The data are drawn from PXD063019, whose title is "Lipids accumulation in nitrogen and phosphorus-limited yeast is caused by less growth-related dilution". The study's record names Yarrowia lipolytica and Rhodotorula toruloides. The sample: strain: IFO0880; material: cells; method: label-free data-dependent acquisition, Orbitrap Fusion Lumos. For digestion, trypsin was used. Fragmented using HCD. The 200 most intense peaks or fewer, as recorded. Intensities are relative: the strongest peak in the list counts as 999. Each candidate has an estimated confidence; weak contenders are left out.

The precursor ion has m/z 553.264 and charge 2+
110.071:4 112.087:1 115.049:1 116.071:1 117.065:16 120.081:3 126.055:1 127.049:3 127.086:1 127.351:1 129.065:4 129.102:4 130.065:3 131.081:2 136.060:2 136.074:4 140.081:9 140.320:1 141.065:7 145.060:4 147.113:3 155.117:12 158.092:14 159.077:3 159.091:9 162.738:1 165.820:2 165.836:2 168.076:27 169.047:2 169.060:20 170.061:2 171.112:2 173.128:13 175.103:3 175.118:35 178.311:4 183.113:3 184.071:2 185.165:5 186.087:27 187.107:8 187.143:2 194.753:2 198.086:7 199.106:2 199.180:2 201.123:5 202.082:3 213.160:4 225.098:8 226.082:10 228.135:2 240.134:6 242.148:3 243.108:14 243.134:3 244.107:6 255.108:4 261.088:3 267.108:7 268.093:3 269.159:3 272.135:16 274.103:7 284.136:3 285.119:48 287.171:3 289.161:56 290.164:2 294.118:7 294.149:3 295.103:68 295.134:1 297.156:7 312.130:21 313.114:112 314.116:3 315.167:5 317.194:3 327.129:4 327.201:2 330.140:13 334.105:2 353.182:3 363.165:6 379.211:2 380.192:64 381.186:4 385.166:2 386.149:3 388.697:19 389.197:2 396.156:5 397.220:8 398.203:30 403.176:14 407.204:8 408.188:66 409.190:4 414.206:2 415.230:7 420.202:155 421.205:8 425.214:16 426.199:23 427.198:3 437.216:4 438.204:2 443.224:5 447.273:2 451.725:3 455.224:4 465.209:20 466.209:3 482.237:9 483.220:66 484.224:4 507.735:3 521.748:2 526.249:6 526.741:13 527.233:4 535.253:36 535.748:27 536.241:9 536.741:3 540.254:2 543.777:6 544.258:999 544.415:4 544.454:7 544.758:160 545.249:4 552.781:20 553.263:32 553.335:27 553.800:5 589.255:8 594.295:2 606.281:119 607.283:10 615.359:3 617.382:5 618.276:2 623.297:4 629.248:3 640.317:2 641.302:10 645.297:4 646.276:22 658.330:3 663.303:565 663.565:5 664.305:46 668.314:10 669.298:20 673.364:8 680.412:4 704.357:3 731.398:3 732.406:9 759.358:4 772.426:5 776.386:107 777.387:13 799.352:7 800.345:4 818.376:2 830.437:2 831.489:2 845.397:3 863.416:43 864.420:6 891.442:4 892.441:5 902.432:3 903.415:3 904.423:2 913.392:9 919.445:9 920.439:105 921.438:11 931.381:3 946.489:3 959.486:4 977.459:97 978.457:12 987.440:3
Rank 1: QGGSLGWMNR (99%)
Modified residues: none; Chemical formula: C46H72N16O14S; Monoisotopic mass: 1104.5135 Da; Bond coverage: 9 of 9; Observed mass: 1104.513 Da; Order not shown by the fragments: none
Peak annotations:
175.118 → y1 +R
289.161 → y2 +N
420.202 → y3 +M
606.281 → y4 +W
663.303 → y5 +G
776.386 → y6 +L
388.697 → y6(2+)
863.416 → y7 +S
920.439 → y8 +G
977.459 → y9 +G
186.087 → b2 +QG
243.108 → b3 +G
330.140 → b4 +S
443.224 → b5 +L
272.135 → y2-17
403.176 → y3-17
589.255 → y4-17
646.276 → y5-17
759.358 → y6-17
902.432 → y8-18
903.415 → y8-17
168.076 → b2-18
169.060 → b2-17
225.098 → b3-18
226.082 → b3-17
312.130 → b4-18
313.114 → b4-17
425.214 → b5-18
426.199 → b5-17
482.237 → b6-18
483.220 → b6-17
668.314 → b7-18
669.298 → b7-17
799.352 → b8-18
800.345 → b8-17
913.392 → b9-18
158.092 → a2
415.230 → a5
544.258 → p-18(2+)
553.263 → p(2+)
115.049 → internal GG
117.065 → internal GS-28
127.049 → internal GS-18
145.060 → internal GS
171.112 → internal LG
173.128 → internal SL-28
183.113 → internal SL-18
184.071 → internal GGS-18
201.123 → internal SL
202.082 → internal GGS
244.107 → internal GW
315.167 → internal GGSL
112.087 → Imm-R-17
159.091 → Imm-W
170.061 → b2-17 13C
290.164 → y2 13C
314.116 → b4-17 13C
389.197 → y6(2+) 13C
421.205 → y3 13C
427.198 → b5-17 13C
484.224 → b6-17 13C
544.758 → p-18(2+) 13C
607.283 → y4 13C
664.305 → y5 13C
777.387 → y6 13C
864.420 → y7 13C
904.423 → y8-17 13C
921.438 → y8 13C
978.457 → y9 13C